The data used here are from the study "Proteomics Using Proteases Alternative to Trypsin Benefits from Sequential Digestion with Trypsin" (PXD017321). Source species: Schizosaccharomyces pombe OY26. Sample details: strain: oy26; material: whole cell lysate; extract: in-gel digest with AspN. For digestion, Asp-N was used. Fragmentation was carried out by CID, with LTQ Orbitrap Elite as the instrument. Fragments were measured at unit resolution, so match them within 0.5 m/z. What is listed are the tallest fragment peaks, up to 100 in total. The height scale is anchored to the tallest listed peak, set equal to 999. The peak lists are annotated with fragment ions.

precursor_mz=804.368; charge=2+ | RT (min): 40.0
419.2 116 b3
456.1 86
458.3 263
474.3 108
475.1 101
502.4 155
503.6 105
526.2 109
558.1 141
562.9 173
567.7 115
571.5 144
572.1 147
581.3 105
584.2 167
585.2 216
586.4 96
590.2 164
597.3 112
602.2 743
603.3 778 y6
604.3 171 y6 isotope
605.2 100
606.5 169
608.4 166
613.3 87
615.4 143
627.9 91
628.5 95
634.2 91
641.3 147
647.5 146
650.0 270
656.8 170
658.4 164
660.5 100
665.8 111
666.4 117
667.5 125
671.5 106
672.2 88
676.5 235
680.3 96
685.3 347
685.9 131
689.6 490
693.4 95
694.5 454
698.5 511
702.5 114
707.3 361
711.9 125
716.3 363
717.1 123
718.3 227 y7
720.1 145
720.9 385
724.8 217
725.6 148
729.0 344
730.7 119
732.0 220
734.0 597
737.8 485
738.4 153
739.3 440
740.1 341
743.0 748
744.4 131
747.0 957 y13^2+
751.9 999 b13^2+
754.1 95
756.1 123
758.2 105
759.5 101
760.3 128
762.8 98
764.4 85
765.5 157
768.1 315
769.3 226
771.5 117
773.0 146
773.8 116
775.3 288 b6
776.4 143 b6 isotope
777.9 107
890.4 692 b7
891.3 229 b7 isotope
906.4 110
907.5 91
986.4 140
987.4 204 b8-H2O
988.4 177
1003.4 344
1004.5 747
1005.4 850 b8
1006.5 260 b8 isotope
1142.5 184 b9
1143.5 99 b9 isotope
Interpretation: DFRKVEDDHSTTAS, very high
Modified residues: none
Elemental formula: C66H102N20O27
Calculated mass: 1606.7223 Da
Matched intensity: 27%
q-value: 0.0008
Organism: Schizosaccharomyces pombe
Neutral mass: 1606.721 Da
Order not fixed by the main ion series: F2-R3, K4-E6, S10-A13